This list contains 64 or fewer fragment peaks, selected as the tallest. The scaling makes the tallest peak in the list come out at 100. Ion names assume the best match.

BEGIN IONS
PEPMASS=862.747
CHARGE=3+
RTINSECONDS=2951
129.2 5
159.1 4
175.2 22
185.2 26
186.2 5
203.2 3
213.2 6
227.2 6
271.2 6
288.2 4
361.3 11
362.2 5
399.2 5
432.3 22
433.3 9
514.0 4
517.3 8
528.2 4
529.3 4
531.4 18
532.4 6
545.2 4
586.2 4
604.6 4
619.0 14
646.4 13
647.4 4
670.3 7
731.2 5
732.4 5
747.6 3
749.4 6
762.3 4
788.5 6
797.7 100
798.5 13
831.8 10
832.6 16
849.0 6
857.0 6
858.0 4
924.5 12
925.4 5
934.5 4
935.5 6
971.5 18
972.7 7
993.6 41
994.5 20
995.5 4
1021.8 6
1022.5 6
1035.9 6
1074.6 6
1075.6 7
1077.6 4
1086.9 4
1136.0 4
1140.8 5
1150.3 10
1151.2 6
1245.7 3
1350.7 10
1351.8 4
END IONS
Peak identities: 175.2 -> y1 | 545.2 -> b4 | 619.0 -> b10^2 or y11-NH3^2 | 646.4 -> y6 | 647.4 -> y6 M+1 | 797.7 -> y14^2 | 831.8 -> b14^2 | 924.5 -> y8 | 925.4 -> y8 M+1 | 993.6 -> b8 | 994.5 -> b8 M+1 | 1022.5 -> y9-NH3 | 1150.3 -> y20^2 or b20^2 | 1350.7 -> y12 | 1351.8 -> y12 M+1
Call: MRQEVYADSRPLTDYDETGALR (0.99)
Modified residues: none
Molecular formula: C109H172N32O39S
Bond coverage: 6 of 21
From protein: Integral membrane protein (MSMEI_6600, I7GG50)
Taxon: Mycolicibacterium smegmatis
Observed mass: 2585.219 Da

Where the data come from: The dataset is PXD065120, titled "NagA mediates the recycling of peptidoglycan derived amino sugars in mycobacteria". Sample source (organism): Mycolicibacterium smegmatis. Recorded for this sample: material: whole cells; medium: Middlebrook 7H9; time: mid-exponential phase (OD600 0.8); genotype: wild type. Peptides were generated by digestion with trypsin. Measurements were performed with Orbitrap Fusion as the instrument. MS2 resolution: low (0.5 m/z tolerance).